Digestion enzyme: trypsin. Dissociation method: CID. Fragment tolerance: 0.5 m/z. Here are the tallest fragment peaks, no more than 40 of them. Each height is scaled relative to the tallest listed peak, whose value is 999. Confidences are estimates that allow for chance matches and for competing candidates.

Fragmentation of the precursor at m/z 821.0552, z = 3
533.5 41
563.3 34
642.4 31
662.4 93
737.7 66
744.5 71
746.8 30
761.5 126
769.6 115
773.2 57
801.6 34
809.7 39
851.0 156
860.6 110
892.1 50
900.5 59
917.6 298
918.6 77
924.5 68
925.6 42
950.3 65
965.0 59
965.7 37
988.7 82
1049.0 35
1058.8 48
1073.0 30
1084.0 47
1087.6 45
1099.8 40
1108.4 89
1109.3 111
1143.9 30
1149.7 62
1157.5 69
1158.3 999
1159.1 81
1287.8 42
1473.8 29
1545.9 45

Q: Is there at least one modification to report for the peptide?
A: No.

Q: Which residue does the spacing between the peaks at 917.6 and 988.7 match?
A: It works out to 71.1, which fits alanine (A) (residue mass 71.0).

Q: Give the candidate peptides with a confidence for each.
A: YNADVVVYYAEDAAGNNVTDAVK
Estimated probability: 99%

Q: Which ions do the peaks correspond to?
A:
533.5,y5
860.6,y8
917.6,y9
988.7,y10
769.6,y15(2+)
851.0,y16(2+)
950.3,y18(2+)
563.3,b5
662.4,b6
761.5,b7
924.5,b8
1087.6,b9
1287.8,b11
1473.8,b13
737.7,b13(2+)
801.6,b15(2+)
965.0,b18(2+)
1073.0,b20(2+)
1108.4,b21(2+)
1158.3,b22(2+)
744.5,b7-NH3
918.6,y9 iso1
925.6,b8 iso1

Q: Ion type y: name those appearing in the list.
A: y5, y8, y9, y10, y15, y16 and y18.

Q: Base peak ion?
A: The ion b22(2+) accounts for m/z 1158.3: the first 22 residues (YNADVVVYYAEDAAGNNVTDAV), charge 2+.

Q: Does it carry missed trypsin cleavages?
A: No missed cleavages.

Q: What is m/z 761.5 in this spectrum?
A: The signal at m/z 761.5 corresponds to b7, namely the first 7 residues (YNADVVV), charge 1+.